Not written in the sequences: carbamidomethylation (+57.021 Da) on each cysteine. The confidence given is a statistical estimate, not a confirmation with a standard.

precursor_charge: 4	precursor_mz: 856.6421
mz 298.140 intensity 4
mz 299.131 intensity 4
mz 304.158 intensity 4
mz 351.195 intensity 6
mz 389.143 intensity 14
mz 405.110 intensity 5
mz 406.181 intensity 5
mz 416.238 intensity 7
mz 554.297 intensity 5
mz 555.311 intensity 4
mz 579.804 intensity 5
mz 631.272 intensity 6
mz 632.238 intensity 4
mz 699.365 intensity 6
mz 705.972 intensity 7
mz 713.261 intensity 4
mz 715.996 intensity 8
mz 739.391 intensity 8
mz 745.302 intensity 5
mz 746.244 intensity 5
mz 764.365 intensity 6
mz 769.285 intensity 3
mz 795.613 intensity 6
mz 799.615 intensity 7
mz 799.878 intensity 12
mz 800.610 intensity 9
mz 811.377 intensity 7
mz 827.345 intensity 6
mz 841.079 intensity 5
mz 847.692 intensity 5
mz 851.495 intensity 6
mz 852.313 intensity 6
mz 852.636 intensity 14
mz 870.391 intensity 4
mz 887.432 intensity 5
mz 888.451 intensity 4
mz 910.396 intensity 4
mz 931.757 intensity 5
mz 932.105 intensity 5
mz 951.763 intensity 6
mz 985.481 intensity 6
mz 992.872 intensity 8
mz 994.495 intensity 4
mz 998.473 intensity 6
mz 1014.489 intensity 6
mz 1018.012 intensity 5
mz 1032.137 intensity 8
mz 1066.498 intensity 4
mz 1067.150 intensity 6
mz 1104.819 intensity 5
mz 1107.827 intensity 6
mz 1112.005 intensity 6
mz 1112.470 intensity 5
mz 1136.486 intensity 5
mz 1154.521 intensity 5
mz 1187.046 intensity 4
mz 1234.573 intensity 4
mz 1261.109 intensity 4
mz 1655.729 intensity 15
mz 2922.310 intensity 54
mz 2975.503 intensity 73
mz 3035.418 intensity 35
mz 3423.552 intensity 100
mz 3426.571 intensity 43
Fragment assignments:
304.158: y2
351.195: y5 2+
389.143: b3
554.297: y4
579.804: y10 2+
631.272: b5
745.302: b6
764.365: y19 3+
799.615: y26 4+
870.391: y7-NH3
887.432: y7
931.757: y23 3+
1655.729: y27 2+
2922.310: y24
3035.418: y25
Candidate: LDCLENCIDEENPKKYEDISAGEFLHER 90%
Modified residues: only the fixed ones
Error: -0.1 ppm
Explained intensity: 27%
Bond coverage: 12 of 27
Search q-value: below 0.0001
Species: Flavobacterium johnsoniae
Precursor neutral mass: 3422.539 Da
Residues whose order the peaks leave open: C7-D9, E10-D18, I19-A21, G22-E23, L25-H26, E27-R28

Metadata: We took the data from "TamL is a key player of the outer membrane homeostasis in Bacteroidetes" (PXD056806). Organism(s): Flavobacterium johnsoniae. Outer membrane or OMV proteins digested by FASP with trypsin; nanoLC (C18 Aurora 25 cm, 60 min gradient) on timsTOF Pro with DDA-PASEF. Conditions of this sample: medium: CYE medium. Proteins were digested with trypsin. Measurements were performed with timsTOF Pro as the instrument.